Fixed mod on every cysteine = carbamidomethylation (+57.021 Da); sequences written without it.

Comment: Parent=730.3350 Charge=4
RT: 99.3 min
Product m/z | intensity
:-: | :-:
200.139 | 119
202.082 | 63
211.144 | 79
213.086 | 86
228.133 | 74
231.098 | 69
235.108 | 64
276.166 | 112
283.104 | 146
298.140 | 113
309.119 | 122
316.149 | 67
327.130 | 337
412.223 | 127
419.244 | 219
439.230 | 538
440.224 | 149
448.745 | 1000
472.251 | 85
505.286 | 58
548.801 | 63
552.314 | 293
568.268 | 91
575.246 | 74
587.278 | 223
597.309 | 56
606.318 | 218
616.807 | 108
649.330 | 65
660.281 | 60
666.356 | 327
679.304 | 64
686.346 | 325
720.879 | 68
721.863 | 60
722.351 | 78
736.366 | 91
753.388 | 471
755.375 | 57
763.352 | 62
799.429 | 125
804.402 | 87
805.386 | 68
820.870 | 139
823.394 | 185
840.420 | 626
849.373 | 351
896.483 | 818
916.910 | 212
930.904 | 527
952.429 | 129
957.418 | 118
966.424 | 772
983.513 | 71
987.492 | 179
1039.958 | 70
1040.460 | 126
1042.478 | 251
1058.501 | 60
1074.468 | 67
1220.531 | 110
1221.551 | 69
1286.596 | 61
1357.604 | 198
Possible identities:
- LSTEHSSVSEYHPADGYAFSSNIYTR (very strong, 99%)
Modified residues: none
Chemical formula: C128H184N34O45
Intensity explained: 53%
Backbone bonds with an ion: 14 of 25
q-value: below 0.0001
Protein: Epidermal growth factor receptor kinase substrate 8 (EPS8, Q12929)
Location: 475-500
Neutral mass: 2917.311 Da
Residues the ladder does not order: L1-H5, S6-Y11, P13-A14, T25-R26
Marked peaks: b18^2 at 966.424, y7 at 840.420, y3 at 439.230, b17^2 at 930.904, y6 at 753.388, b16^2 at 849.373, y5 at 666.356, y4 at 552.314, b12 at 1357.604, b8-18 at 823.394, y8 at 987.492, b15^2 at 820.870, b19^2 iso1 at 1040.460, NI-28 internal at 200.139, b18-18^2 at 957.418, VSE-18 internal at 298.140, y2 at 276.166, b11 at 1220.531, b5 at 568.268, y6-17 at 736.366, TE-18 internal at 213.086, NI internal at 228.133, PADGYA internal at 575.246, b19^2 at 1039.958, TE internal at 231.098, b20-18^2 at 1074.468, VSE internal at 316.149, y5-17 at 649.330, b12^2 at 679.304, YA internal at 235.108, SN internal at 202.082, b14^2 at 763.352

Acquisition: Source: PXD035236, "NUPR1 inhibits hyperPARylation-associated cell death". The sample was taken from Homo sapiens. Sample details: strain: MiaPaCa-2; material: cell lysate immunoprecipitate; genotype: Flag-NUPR1 overexpression; treatment: glucose starvation; time: 24 h; extract: anti-Flag immunoprecipitation. The peptides result from digestion with trypsin. Fragmentation by HCD; spectra measured on Q Exactive Plus.